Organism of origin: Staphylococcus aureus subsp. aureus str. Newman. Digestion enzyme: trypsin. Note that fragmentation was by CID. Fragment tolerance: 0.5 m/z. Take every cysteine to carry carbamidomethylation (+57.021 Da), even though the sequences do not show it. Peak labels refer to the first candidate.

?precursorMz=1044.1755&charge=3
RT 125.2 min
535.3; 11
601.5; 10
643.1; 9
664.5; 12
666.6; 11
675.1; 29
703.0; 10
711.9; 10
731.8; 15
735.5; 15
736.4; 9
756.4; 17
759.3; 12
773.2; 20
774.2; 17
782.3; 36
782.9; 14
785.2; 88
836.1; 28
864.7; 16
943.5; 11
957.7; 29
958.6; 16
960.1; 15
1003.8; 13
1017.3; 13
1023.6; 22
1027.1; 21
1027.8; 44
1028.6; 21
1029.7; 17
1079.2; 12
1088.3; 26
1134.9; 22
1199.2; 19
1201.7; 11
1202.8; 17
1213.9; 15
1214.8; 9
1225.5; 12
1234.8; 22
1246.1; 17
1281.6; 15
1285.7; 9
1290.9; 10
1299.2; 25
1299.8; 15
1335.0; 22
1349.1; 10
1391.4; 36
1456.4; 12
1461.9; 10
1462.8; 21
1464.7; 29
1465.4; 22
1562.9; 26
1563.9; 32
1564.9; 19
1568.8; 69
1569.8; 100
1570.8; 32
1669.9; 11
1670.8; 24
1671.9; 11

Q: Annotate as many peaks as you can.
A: 535.3 is y5; 664.5 is y6; 735.5 is y7; 864.7 is y8; 1027.8 is y9; 1213.9 is y11; 1568.8 is y14; 785.2 is y14++; 1669.9 is y15; 756.4 is b7; 957.7 is b9; 1201.7 is b11; 601.5 is b11++; 675.1 is b12++; 1461.9 is b13; 731.8 is b13++; 1562.9 is b14; 782.3 is b14++; 773.2 is b14-H2O++; 736.4 is y7 isotope; 958.6 is b9 isotope; 1214.8 is y11 isotope

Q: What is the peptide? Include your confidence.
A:
1. RSENGVISNPFFLTPEESVYEAEALM(ox)GK (confidence 99%)